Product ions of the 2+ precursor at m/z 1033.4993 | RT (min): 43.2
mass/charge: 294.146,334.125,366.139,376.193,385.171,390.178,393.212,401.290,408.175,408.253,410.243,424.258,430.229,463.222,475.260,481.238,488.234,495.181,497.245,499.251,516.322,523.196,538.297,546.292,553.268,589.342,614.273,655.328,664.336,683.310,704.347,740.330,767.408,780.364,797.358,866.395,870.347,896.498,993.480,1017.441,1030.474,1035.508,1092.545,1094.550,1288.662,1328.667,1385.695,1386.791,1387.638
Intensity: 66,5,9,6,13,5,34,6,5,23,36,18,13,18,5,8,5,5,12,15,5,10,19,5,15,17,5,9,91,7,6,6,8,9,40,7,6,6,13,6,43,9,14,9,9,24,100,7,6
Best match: PALQGAQTKM[Oxidation]SASDPNSSIF
Confidence: 90%
Formula: C87H140N24O32S
Theoretical neutral mass: 2064.9786 Da
Precursor mass error: +2.6 ppm
Explained intensity: 25%
Backbone bonds with an ion: 5 of 19
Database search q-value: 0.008
Measured neutral mass: 2064.984 Da
Order not fixed by the main ion series: P1-Q4, G5-A6, Q7-T8, K9-A12, S13-D14, P15-F20
Annotated peaks:
- 664.336: y6
- 866.395: y8
- 410.243: b4
- 538.297: b6
- 767.408: b8
- 393.212: b4-NH3
- 499.251: internal PNSSI

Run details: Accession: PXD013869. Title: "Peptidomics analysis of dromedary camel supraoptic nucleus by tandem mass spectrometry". The origin of the sample is Camelus dromedarius. Recorded for this sample: run type: fraction series; material: supraoptic nucleus; setting: winter; extract: aqueous 2,5-dihydroxybenzoic acid extract, C18 HPLC fraction. A protease was not used on the sample before the peptides were measured. Acquisition instrument: impact HD.